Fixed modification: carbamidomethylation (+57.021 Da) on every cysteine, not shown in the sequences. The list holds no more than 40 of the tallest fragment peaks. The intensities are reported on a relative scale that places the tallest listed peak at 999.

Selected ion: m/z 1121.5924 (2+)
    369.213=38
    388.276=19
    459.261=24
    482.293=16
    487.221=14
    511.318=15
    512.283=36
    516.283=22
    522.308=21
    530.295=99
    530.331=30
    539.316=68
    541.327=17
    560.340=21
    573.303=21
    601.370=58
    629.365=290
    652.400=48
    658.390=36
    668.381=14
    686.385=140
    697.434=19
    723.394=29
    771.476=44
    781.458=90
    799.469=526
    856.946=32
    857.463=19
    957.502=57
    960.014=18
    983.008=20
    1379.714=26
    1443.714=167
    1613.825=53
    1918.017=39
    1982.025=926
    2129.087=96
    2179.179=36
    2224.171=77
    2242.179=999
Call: IFPTAVGLPM(+15.99)ELSFYTAAVAK
Posterior probability: 0.98
Modifications: oxidation on M10 | Elemental formula: C106H164N22O29S | Precursor error: -2.4 ppm | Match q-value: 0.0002
Peaks accounted for: 369.213 -> internal PTAV, 459.261 -> b_4, 487.221 -> internal LPM(+15.99)E, 512.283 -> b_5-H2O, 530.295 -> b_5, 539.316 -> internal PTAVGL, 560.340 -> y_6, 601.370 -> a_6, 629.365 -> b_6, 658.390 -> a_7, 668.381 -> b_7-H2O, 686.385 -> b_7, 723.394 -> y_7, 771.476 -> a_8, 781.458 -> b_8-H2O, 799.469 -> b_8, 856.946 -> y_16²⁺, 957.502 -> y_9, 983.008 -> y_19-NH3²⁺, 1379.714 -> y_13-CH4SO, 1443.714 -> y_13, 1613.825 -> y_15, 1918.017 -> y_19-CH4SO, 1982.025 -> y_19, 2129.087 -> y_20, 2242.179 -> precursor

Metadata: Digestion was done with trypsin. The spectra were recorded on timsTOF Pro.